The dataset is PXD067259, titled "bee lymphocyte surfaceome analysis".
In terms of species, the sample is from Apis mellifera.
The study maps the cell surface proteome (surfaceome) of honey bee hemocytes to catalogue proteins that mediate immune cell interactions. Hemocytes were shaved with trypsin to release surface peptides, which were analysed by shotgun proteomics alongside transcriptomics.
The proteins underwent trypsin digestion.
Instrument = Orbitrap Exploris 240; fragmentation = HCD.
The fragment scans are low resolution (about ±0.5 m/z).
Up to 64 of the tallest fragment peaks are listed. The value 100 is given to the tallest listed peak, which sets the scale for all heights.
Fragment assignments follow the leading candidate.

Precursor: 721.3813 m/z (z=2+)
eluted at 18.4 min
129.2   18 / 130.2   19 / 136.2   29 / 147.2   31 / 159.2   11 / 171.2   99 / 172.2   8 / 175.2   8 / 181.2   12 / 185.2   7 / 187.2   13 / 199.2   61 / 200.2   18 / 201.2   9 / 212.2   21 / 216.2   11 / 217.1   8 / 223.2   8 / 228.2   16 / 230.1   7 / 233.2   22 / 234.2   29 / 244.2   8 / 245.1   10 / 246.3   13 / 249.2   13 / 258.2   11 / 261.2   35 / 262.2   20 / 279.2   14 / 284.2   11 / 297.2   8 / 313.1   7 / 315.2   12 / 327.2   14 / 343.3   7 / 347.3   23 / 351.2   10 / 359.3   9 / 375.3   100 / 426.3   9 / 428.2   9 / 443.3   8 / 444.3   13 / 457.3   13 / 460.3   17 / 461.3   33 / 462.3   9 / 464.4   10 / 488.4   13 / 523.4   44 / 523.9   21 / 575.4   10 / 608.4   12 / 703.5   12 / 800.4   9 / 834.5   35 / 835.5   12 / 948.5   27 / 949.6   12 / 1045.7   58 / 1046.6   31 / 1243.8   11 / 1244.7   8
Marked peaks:
147.2 y1
246.3 y2
359.3 y3
488.4 y4
575.4 y5
834.5 y8
948.5 y9
1045.7 y10
523.4 y10^2
1243.8 y12
199.2 b2
608.4 b6
129.2 y1-H2O
130.2 y1-NH3
228.2 y2-H2O
181.2 b2-H2O
171.2 a2
835.5 y8+i
949.6 y9+i
1046.6 y10+i
1244.7 y12+i
Sequences that fit:
* VVPTPNN(deam)GSSELVK (probable, 90%)
PTMs: deamidation on N7 | Elemental formula: C62H104N16O23 | Error: +1.4 ppm | Explained intensity: 45% | Organism: Apis mellifera